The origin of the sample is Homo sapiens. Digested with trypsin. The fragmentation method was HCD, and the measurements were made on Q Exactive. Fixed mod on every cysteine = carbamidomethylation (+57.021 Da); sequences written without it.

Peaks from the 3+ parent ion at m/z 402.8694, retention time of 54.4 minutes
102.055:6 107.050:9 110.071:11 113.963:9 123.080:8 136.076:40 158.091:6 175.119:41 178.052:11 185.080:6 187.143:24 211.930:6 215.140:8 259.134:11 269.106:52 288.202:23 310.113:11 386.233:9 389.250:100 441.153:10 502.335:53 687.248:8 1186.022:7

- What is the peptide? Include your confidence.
    MHGDYTLTLR (confidence 0.99)

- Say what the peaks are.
  389.250 y3, 502.335 y4, 269.106 b2, 175.119 y1, 136.076 imm. Y, 187.143 int TL-28, 288.202 y2, 110.071 imm. H, 310.113 int HGD, 441.153 b4, 687.248 b6-18, 215.140 int TL, 158.091 y1-17

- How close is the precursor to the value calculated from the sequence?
  Theoretical m/z 402.8694; mass error +0.1 ppm.